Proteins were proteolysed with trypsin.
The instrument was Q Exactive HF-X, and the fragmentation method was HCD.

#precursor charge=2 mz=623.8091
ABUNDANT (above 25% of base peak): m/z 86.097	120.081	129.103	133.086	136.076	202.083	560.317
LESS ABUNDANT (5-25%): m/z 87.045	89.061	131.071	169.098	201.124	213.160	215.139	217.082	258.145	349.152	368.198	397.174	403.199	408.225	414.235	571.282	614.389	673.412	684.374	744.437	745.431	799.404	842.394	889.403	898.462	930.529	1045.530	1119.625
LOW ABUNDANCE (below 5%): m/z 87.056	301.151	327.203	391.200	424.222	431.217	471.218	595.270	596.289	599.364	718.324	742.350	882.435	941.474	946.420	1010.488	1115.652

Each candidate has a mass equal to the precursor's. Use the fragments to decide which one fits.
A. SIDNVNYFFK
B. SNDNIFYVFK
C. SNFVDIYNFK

Final answer: C, SNFVDIYNFK.

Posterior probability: 99%
What each peak is: 86.097: immonium L/I, 87.056: immonium N, 120.081: immonium F, 129.103: y1-H2O, 136.076: immonium Y, 202.083: b2, 349.152: b3, 391.200: y3-NH3, 408.225: y3, 571.282: y4, 684.374: y5, 799.404: y6, 898.462: y7, 1045.530: y8